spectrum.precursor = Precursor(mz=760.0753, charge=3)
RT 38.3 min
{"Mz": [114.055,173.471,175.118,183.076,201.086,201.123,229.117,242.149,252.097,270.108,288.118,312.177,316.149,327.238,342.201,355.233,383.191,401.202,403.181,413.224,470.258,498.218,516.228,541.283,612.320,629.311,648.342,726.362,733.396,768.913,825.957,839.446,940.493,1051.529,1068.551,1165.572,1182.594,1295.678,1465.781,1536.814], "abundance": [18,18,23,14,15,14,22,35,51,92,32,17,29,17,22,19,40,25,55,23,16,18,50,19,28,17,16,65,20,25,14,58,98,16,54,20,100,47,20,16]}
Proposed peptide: (ac)-ASSLDLIAGLLNQTLNAQTHR (99%)
Mods: acetylation on the N-terminus
Calculated mass: 2277.2077 Da
Error: -1.6 ppm
Matched intensity: 91%
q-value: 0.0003
Source protein: Importin N-terminal domain-containing protein (CTHT_0061850, G0SFF4)
Residues: 2-22
Residues the ladder does not order: G9-L10
Marked peaks: 175.118 y1, 312.177 y2, 413.224 y3, 541.283 y4, 612.320 y5, 726.362 y6, 839.446 y7, 940.493 y8, 1068.551 y9, 1182.594 y10, 1295.678 y11, 648.342 y11++, 1465.781 y13, 733.396 y13++, 1536.814 y14, 768.913 y14++, 114.055 b1, 201.086 b2, 288.118 b3, 401.202 b4, 516.228 b5, 629.311 b6, 1051.529 y9-NH3, 1165.572 y10-NH3, 183.076 b2-H2O, 270.108 b3-H2O, 383.191 b4-H2O, 498.218 b5-H2O, 201.123 int. SL, 229.117 int. LD, 242.149 int. IAG, 316.149 int. SLD, 342.201 int. LDL, 355.233 int. LIAG, 403.181 int. SSLD

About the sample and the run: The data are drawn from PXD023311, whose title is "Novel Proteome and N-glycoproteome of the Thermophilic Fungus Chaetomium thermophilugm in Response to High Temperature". The sample was obtained from Thermochaetoides thermophila. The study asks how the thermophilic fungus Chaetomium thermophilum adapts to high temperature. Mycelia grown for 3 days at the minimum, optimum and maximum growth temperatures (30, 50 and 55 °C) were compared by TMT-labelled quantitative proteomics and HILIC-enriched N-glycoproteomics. The proteins underwent trypsin digestion. Precursors were fragmented using HCD; instrument: Q Exactive Plus.